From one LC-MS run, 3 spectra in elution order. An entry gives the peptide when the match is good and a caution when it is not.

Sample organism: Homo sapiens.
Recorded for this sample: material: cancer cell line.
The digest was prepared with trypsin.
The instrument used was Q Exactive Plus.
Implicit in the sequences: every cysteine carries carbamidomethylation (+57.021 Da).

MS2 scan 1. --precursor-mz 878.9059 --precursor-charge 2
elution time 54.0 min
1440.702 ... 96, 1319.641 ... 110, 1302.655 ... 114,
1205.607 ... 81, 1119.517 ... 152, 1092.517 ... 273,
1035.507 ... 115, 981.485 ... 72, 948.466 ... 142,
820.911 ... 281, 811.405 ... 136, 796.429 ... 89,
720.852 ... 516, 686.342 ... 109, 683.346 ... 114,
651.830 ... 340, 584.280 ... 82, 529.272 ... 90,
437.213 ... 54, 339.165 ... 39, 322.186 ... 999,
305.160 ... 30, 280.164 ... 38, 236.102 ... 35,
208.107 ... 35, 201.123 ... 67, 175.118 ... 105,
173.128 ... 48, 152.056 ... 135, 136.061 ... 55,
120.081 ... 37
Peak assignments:
- F immonium, 120.081
- a2, 173.128
- y1, 175.118
- b2, 201.123
- y2-17, 305.160
- y2, 322.186
- y3, 437.213
- y4, 584.280
- y11^2, 651.830
- y5, 683.346
- y12-98^2, 686.342
- y6, 811.405
- y7, 948.466
- y9, 1092.517
- y10, 1205.607
- y11, 1302.655
Proposed peptide: ISSS(+79.97)PLGSHQVFDFR
How sure: 0.95
Other contenders: none
Monoisotopic mass: 1755.7981 Da; Protein's organism: Homo sapiens

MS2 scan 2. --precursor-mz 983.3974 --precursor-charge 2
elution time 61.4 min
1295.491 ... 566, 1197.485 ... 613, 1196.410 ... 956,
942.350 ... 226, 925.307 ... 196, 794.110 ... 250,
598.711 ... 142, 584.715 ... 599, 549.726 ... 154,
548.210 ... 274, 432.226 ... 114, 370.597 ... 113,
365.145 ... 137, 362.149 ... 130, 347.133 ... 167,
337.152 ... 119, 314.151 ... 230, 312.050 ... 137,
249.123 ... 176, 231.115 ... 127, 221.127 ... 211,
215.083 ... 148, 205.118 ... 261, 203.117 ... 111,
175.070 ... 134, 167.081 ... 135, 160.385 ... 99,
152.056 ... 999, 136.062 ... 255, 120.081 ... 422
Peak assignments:
- F immonium, 120.081
- y2, 205.118
- b11-98^2, 549.726
- b11^2, 598.711
- b8, 925.307
- b9-98, 942.350
- b11, 1196.410
- b12, 1295.491
Proposed peptide: AGDRNS(+79.97)EDDGVVMTFSSV
How sure: 0.90
Other contenders: none
Monoisotopic mass: 1964.7823 Da; Protein's organism: Homo sapiens

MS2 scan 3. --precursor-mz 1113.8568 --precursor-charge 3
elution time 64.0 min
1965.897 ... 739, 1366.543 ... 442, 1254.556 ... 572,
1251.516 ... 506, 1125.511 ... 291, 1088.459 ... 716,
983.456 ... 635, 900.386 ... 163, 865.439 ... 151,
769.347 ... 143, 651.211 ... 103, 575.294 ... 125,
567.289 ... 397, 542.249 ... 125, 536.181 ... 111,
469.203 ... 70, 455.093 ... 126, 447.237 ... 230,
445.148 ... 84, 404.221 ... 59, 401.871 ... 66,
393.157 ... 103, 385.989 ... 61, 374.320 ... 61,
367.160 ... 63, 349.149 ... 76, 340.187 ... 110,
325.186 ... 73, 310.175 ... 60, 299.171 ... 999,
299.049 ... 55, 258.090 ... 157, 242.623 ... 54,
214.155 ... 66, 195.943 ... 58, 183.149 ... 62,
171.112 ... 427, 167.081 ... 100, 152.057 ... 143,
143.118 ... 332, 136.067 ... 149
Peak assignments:
- a2, 143.118
- b2, 171.112
- b3, 299.171
- y2, 310.175
- internal PLE, 340.187
- y3, 447.237
- internal PLESD, 542.249
- y4, 575.294
- y16^2, 983.456
- y8, 1125.511
- y9, 1254.556
- y16, 1965.897
Proposed peptide: GLQLPS(+79.97)PTATSQLPLESDAVECLNYQHYK
How sure: 0.70
Other contenders: GLQLPSPTATS(+79.97)QLPLESDAVECLNYQHYK 0.10; GLQLPSPT(+79.97)ATSQLPLESDAVECLNYQHYK 0.05; GLQLPSPTAT(+79.97)SQLPLESDAVECLNYQHYK 0.05
The fragments leave the site open.
Protein's organism: Homo sapiens